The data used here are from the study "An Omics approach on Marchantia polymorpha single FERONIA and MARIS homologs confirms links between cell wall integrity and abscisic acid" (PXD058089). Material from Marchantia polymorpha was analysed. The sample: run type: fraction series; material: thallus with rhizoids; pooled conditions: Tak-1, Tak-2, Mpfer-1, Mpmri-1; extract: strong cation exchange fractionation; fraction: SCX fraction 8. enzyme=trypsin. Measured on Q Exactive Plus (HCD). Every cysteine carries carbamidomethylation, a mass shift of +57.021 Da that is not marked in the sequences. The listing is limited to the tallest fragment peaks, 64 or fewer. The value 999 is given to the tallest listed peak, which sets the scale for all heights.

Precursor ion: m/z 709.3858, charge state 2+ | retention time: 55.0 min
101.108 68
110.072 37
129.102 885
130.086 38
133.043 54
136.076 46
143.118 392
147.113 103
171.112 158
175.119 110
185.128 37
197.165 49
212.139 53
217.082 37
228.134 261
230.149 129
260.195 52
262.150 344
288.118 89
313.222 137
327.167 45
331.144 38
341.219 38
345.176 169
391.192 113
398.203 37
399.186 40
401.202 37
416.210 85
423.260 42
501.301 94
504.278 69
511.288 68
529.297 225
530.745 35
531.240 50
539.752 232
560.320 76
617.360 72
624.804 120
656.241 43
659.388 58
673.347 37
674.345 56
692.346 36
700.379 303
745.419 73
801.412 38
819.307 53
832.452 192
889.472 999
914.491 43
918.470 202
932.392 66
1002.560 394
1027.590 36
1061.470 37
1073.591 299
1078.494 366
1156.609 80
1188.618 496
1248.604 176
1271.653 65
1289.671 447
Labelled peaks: 175.119 y1 +R, 262.150 y2 +S, 391.192 y3 +E, 504.278 y4 +L, 617.360 y5 +L, 745.419 y6 +Q, 832.452 y7 +S, 889.472 y8 +G, 1002.560 y9 +L, 1073.591 y10 +A, 1188.618 y11 +D, 1289.671 y12 +T, 230.149 b2 +KT, 345.176 b3 +D, 416.210 b4 +A, 529.297 b5 +L, 673.347 b7 +GS, 801.412 b8 +Q, 401.202 b8(2+), 914.491 b9 +L, 1027.590 b10 +L, 1156.609 b11 +E, 1271.653 y12-H2O, 212.139 b2-H2O, 327.167 b3-H2O, 398.203 b4-H2O, 399.186 b4-NH3, 511.288 b5-H2O, 101.108 a1, 501.301 a5, 700.379 p-H2O(2+), 143.118 int LG-CO, 171.112 int LG, 185.128 int AL, 217.082 int TD, 288.118 int TDA
Top hit: KTDALGSQLLESR (99%)
Chemical formula: C59H104N18O22 | Calculated monoisotopic mass: 1416.7573 Da | Error: -0.1 ppm | Intensity explained: 64% | Bond coverage: 12 of 12 | Protein match: CS domain-containing protein (AXG93_4697s1080, A0A176VQ92) | Organism: Marchantia polymorpha | Neutral mass: 1416.757 Da